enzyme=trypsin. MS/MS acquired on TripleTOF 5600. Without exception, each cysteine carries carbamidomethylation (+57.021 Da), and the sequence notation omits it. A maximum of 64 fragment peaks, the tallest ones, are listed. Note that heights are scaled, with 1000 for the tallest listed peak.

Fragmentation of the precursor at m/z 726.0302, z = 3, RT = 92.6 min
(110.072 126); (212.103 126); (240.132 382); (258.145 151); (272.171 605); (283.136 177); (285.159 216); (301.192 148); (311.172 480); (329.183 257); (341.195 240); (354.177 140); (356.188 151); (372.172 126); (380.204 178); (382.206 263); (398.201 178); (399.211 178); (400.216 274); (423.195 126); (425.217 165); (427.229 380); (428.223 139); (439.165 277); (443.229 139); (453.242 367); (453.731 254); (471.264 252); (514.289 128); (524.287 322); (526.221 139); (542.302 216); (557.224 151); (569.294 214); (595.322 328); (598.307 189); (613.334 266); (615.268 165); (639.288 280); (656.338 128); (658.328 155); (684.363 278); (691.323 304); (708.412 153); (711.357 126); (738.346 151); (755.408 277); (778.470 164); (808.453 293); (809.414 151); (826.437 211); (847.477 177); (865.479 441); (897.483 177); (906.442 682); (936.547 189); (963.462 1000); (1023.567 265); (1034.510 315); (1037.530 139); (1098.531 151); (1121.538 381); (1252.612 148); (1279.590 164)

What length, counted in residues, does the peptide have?
Length: 25 residues.

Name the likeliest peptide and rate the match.
ASVAAAAAAAAASASAGPAVLSS[+79.9663]PR
Est. probability: 98%
Competing matches: none found

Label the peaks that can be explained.
963.462 is y(9), 906.442 is y(8), 272.171 is y(2), 311.172 is b(4)-H2O, 865.479 is y(9)-H3PO4, 240.132 is b(3)-H2O, 1121.538 is y(11), 453.242 is b(6)-H2O, 595.322 is b(8)-H2O, 524.287 is b(7)-H2O, 1034.510 is y(10), 808.453 is y(8)-H3PO4, 639.288 is y(5), 684.363 is b(9), 439.165 is y(3), 755.408 is b(10), 400.216 is b(5), 613.334 is b(8), 1023.567 is y(11)-H3PO4, 382.206 is b(5)-H2O, 329.183 is b(4), 453.731 is y(8)++, 471.264 is b(6), 341.195 is y(3)-H3PO4, 285.159 is int. AAAA, 542.302 is b(7), 826.437 is b(11), 897.483 is b(12), 1279.590 is y(13), 258.145 is b(3), 738.346 is y(6), 1252.612 is b(17)-H2O, 428.223 is y(4)-H3PO4, 1037.530 is b(14)-H2O